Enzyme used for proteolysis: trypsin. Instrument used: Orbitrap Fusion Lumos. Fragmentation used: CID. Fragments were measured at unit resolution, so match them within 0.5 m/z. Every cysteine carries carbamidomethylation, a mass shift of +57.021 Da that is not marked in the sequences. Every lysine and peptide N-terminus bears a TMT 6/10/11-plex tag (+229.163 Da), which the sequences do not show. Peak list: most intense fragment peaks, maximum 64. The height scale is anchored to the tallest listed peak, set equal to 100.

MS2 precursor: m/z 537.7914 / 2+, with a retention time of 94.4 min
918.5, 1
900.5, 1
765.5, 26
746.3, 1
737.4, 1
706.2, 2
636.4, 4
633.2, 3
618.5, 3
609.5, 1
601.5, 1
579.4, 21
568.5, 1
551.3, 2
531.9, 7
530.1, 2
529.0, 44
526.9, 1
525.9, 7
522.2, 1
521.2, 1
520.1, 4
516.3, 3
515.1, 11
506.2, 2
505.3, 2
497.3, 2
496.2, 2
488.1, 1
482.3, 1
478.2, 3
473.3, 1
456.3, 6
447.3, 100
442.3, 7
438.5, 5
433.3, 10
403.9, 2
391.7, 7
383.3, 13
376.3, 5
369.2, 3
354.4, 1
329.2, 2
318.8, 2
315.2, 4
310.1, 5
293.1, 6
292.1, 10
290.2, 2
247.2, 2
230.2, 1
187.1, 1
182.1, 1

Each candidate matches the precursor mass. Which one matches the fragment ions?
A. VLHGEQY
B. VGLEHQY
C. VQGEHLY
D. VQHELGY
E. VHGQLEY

Candidate A: VLHGEQY. The b and y ions that match come to 13 for A, 7 for B, 6 for C, 6 for D and 5 for E.

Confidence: very high, 99%
Assignments: {"447.3": "b6^2", "529.0": "prec-18^2", "765.5": "b5", "579.4": "b3", "383.3": "b5^2", "292.1": "y2-18", "442.3": "b2", "310.1": "y2", "636.4": "b4", "633.2": "y5", "478.2": "y4-18", "618.5": "b4-18", "496.2": "y4", "551.3": "a3"}